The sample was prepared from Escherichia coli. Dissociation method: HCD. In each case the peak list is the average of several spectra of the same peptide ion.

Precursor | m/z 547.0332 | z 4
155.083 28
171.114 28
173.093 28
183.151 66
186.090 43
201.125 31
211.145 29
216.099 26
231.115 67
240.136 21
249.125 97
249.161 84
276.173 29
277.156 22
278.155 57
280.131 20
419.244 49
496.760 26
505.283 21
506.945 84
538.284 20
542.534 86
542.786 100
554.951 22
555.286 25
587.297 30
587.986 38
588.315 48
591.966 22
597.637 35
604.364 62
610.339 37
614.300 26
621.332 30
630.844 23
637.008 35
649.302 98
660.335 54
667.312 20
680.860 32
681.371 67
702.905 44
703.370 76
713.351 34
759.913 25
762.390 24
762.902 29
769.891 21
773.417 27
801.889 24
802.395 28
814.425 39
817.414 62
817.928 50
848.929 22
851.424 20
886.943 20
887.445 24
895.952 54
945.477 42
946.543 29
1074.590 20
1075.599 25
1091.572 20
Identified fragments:
y2 278.155
y4 505.283
y9 1091.572
y10(2+) 610.339
y12(2+) 703.370
y13(2+) 759.913
y13(3+) 506.945
y15(3+) 587.986
y16(3+) 637.008
b5 667.312
b5-H2O 649.302
b6-H2O 762.390
b15-H2O(2+) 895.952
a2 249.125
precursor-H2O(4+) 542.534
precursor-NH3(4+) 542.786
internal-PFRAD 587.297
y15(3+) M+1 588.315
Hits:
1. EFFKDLGEKPFRADQVMK (prob. 99%)
Modifications: none | Chemical formula: C100H153N25O28S | Calculated monoisotopic mass: 2184.1038 Da | Matched intensity: 38% | Backbone bonds with an ion: 8 of 17 | Stretches of unproven order: E1-F2, K4-D5, G7-E8, P10-D14, Q15-V16, M17-K18